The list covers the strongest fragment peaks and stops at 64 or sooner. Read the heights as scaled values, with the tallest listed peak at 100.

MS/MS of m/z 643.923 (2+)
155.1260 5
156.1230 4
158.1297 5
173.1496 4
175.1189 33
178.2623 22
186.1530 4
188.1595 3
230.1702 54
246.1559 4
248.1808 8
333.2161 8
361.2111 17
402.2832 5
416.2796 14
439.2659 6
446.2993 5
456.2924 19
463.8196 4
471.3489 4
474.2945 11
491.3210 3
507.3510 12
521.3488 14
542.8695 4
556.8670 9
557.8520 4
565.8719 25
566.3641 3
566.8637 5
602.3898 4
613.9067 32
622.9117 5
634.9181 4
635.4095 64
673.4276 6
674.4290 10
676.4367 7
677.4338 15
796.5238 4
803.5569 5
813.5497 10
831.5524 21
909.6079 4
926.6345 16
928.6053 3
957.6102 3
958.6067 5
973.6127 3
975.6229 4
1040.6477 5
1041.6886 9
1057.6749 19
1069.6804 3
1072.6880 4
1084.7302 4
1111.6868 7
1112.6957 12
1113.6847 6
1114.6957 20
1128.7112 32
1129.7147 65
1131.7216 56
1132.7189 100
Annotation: [(175.1189, "y1"), (246.1559, "y2"), (456.2924, "y4"), (813.5497, "y5"), (926.6345, "y6"), (463.8196, "y6 2+"), (361.2111, "b1"), (474.2945, "b2"), (831.5524, "b3"), (928.6053, "b4"), (1041.6886, "b5"), (521.3488, "b5 2+"), (556.8670, "b6 2+"), (439.2659, "y4-NH3"), (796.5238, "y5-NH3"), (909.6079, "y6-NH3"), (333.2161, "a1"), (446.2993, "a2"), (803.5569, "a3"), (634.9181, "precursor-H2O 2+"), (635.4095, "precursor-NH3 2+"), (230.1702, "tag ion")]
Hits:
1) [TMT6plex]-MLK[TMT6plex]PLAR (0.99)
Molecular formula: C53[13C]8H109N13[15N]2O12S; Intensity explained: 37%; Cleavages seen: 6 of 6; Measured neutral mass: 1285.831 Da

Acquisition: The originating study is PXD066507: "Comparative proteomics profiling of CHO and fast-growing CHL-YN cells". The sample originates from Cricetulus griseus. Digest: trypsin. Fragmentation by HCD; spectra measured on Orbitrap Fusion Lumos.